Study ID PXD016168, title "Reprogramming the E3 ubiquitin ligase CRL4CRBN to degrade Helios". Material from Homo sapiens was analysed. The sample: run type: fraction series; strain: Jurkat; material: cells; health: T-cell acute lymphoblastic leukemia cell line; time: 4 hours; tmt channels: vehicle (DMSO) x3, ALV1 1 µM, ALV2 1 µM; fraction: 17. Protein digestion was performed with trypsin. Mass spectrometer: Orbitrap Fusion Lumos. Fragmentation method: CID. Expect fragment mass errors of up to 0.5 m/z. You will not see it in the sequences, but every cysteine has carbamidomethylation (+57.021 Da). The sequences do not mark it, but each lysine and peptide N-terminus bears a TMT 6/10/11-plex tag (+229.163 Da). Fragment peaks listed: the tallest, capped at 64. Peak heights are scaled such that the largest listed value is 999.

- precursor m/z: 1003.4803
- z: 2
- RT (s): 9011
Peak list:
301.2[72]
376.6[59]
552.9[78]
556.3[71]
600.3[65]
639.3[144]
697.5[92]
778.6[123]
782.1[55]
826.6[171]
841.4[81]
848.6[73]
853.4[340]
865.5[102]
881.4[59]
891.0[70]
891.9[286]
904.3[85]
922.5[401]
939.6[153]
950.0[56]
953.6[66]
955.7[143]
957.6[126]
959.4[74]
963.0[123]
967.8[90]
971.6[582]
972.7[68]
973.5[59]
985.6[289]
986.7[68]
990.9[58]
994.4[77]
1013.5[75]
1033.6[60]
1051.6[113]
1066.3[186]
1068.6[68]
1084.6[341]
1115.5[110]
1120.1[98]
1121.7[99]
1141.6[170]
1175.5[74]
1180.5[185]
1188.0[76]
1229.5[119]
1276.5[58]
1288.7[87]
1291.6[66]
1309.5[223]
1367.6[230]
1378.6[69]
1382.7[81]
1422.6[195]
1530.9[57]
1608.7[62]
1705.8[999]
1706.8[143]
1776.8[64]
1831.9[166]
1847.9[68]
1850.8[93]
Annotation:
mz,ion
301.2,b1
556.3,a3
639.3,y4
697.5,b4
826.6,b5
848.6,y6-17
853.4,y13^2
865.5,y6
922.5,y7
955.7,b6
994.4,prec-18^2
1033.6,y8-18
1051.6,y8
1084.6,b7
1141.6,b8
1180.5,y9
1291.6,y10-18
1309.5,y10
1367.6,b10
1422.6,y11
1530.9,b11
1608.7,y12
1705.8,y13
1706.8,y13 iso1
1831.9,b13
Call: APWIEQ[+0.9840]EGPEYWDR (prob. 99%)
Error: +2.0 ppm
Matched intensity: 53%
Cleavages seen: 11 of 13
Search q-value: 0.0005
Taxon: Homo sapiens
Stretches of unproven order: P9-E10, W12-D13